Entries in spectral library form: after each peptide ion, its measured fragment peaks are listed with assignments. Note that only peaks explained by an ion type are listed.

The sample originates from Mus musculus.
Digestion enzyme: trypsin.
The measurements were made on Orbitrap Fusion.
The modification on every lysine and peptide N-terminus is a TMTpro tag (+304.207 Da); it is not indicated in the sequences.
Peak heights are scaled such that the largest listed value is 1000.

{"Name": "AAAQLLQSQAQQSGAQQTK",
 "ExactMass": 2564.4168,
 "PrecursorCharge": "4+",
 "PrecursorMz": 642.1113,
 "m_z": [936.55, 872.55, 791.46, 759.47, 680.43, 663.40, 662.42, 646.39, 618.39, 552.37, 518.33, 451.32, 447.29, 415.19, 395.74, 376.25, 344.16, 328.16, 326.15, 305.22, 287.14, 257.13, 242.15, 216.10, 200.10, 198.09],
 "ab": [86, 152, 60, 490, 125, 82, 79, 1000, 88, 364, 319, 372, 348, 66, 87, 137, 68, 55, 49, 89, 51, 77, 55, 139, 131, 58],
 "label": ["y(6)+", "b(6)+", "y(4)-NH3+", "b(5)+", "y(3)+", "y(3)-NH3+", "y(3)-H2O+", "b(4)+", "a(4)+", "y(2)+", "b(3)+", "y(1)+", "b(2)+", "internal QSQA", "y(4)-H2O++", "b(1)+", "internal QSQ", "internal QAQ", "internal QSQ-H2O", "tag ion", "internal SQA", "internal QQ", "internal QL", "internal QS", "internal AQ", "internal QS-H2O"]}
Assignment confidence: 99%

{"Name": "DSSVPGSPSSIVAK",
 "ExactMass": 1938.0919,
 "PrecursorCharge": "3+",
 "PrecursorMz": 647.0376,
 "m_z": [1187.59, 1005.63, 934.48, 916.47, 906.49, 847.45, 821.54, 734.51, 693.38, 675.36, 665.38, 621.43, 594.31, 576.30, 566.31, 522.36, 507.28, 451.32, 420.24, 305.22, 272.13, 254.11, 242.11, 224.10, 185.09, 167.08, 157.10, 155.08],
 "ab": [62, 40, 248, 92, 54, 88, 38, 58, 1000, 206, 334, 482, 524, 114, 62, 597, 66, 364, 128, 65, 78, 246, 208, 71, 88, 63, 41, 85],
 "label": ["b(10)-H2O+", "y(7)+", "b(7)+", "b(7)-H2O+", "a(7)+", "b(6)+", "y(5)+", "y(4)+", "b(4)+", "b(4)-H2O+", "a(4)+", "y(3)+", "b(3)+", "b(3)-H2O+", "a(3)+", "y(2)+", "b(2)+", "y(1)+", "b(1)+", "tag ion", "internal SPS", "internal SPS-H2O", "internal PGS", "internal PGS-H2O", "internal SP", "internal SP-H2O", "internal SP-CO", "internal PG"]}
Assignment confidence: 99%

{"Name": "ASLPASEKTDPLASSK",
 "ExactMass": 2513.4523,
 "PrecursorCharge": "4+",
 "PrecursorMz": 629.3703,
 "m_z": [906.56, 809.50, 804.96, 795.96, 778.43, 747.45, 744.46, 696.42, 678.41, 649.39, 625.39, 607.38, 576.37, 562.35, 558.36, 548.37, 538.35, 463.29, 451.32, 445.27, 376.25, 305.22, 217.08, 211.14, 183.15, 169.10, 141.10],
 "ab": [142, 59, 372, 87, 67, 107, 124, 325, 59, 187, 389, 75, 1000, 59, 181, 228, 289, 499, 307, 107, 167, 185, 58, 142, 265, 92, 71],
 "label": ["y(6)+", "y(5)+", "b(10)++", "b(10)-H2O++", "internal EKTD", "b(9)++", "b(5)+", "y(4)+", "y(4)-H2O+", "internal SEK", "y(3)+", "y(3)-H2O+", "b(3)+", "internal EK", "b(3)-H2O+", "a(3)+", "y(2)+", "b(2)+", "y(1)+", "b(2)-H2O+", "b(1)+", "tag ion", "internal SE", "internal LP", "internal LP-CO", "internal PA", "internal PA-CO"]}
Assignment confidence: 99%

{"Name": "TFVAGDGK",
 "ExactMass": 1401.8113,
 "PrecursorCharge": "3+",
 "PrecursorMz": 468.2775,
 "m_z": [733.42, 680.39, 662.38, 652.40, 624.41, 623.37, 605.36, 553.33, 535.32, 525.34, 508.34, 451.32, 406.26, 378.27, 305.22, 254.67, 244.09, 226.16, 173.06, 145.06, 120.08],
 "ab": [38, 154, 40, 369, 159, 85, 39, 1000, 65, 170, 457, 258, 552, 118, 239, 34, 59, 73, 33, 42, 111],
 "label": ["y(5)-H2O+", "y(4)+", "y(4)-H2O+", "b(3)+", "a(3)+", "y(3)+", "y(3)-H2O+", "b(2)+", "b(2)-H2O+", "a(2)+", "y(2)+", "y(1)+", "b(1)+", "a(1)+", "tag ion", "y(2)++", "internal AGD", "y(1)++", "internal GD", "internal GD-CO", "imm F"]}
Assignment confidence: 99%

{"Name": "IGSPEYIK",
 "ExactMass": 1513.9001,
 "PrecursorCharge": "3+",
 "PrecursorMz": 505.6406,
 "m_z": [951.51, 923.51, 788.45, 760.45, 727.47, 564.41, 562.35, 544.34, 534.36, 475.32, 451.32, 418.30, 390.31, 390.17, 305.22, 227.10, 199.11, 136.08],
 "ab": [72, 97, 479, 214, 127, 305, 713, 230, 144, 220, 1000, 241, 126, 45, 97, 195, 107, 967],
 "label": ["b(6)+", "a(6)+", "b(5)+", "a(5)+", "y(3)+", "y(2)+", "b(3)+", "b(3)-H2O+", "a(3)+", "b(2)+", "y(1)+", "b(1)+", "a(1)+", "internal PEY", "tag ion", "internal PE", "internal PE-CO", "imm Y"]}
Assignment confidence: 99%